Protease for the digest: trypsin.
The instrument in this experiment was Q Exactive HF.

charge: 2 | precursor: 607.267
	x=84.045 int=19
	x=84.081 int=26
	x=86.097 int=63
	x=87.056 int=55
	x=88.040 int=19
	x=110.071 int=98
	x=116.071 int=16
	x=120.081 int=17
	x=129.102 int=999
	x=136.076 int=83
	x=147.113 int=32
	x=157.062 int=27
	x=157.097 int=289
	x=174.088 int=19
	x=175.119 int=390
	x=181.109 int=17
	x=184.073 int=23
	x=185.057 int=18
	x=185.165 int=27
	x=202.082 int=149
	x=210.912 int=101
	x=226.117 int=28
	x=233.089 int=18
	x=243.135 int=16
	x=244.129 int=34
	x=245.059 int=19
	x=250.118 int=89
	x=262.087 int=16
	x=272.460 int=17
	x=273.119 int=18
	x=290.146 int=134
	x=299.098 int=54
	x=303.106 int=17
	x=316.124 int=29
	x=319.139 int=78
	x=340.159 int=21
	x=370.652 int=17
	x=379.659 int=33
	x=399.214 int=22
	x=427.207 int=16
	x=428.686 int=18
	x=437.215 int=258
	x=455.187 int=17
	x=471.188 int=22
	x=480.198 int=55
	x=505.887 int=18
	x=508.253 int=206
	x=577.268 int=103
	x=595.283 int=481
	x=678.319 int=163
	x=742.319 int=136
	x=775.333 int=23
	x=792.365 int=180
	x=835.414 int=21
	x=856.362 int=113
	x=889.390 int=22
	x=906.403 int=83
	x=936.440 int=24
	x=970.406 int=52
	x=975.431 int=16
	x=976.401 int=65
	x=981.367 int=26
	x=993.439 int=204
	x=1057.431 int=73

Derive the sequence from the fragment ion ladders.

Precursor at m/z 607.267 and 2+, hence neutral mass 1212.519 Da.

y ladder, read from the C-terminal end, beginning with water plus a proton (19.018):
y1 175.119: +156.101 = R
y2 290.146: +115.027 = D
y3 437.215: +147.069 = F
y4 508.253: +71.038 = A
y5 595.283: +87.030 = S
y6 742.319: +147.036 = M(+15.99)
y7 856.362: +114.043 = N
y8 970.406: +114.044 = N
y9 1057.431: +87.025 = S
Intact peptide (MH+) less the final y ion: 156.10 = perhaps R, or G + V (order unknown)

b ions read from the N-terminal end; the starting point is a proton (1.007):
b? 157.097: +156.090 = perhaps R, or G + V (order unknown)
b? 244.129: +87.032 = S

These steps get as far as {156.090}SNNM(+15.99)SAFDR, leaving the gaps open.

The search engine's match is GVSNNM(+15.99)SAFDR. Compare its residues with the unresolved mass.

156.090 = GV (calculated 156.090)
The peptide's calculated mass is 1212.519 Da.

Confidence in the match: firm
Fragment annotation: a2 129.10 | y5 595.28 | y1 175.12 | b2 157.10 | y3 437.22 | y4 508.25 | y9-CH4SO 993.44 | y7-CH4SO 792.37 | y6-CH4SO 678.32 | int SN 202.08 | y6 742.32 | y2 290.15 | y7 856.36 | y5-H2O 577.27 | y8-CH4SO 906.40 | y9 1057.43 | imm N 87.06 | y8 970.41 | b3 244.13 | int SNN 316.12 | b3-H2O 226.12 | int SN-H2O 184.07 | b4-H2O 340.16 | int SN-CO 174.09 | imm D 88.04 | y7 2+ 428.69 | y2-NH3 273.12 | b5-NH3 455.19 | imm F 120.08 | int NM(+15.99) 262.09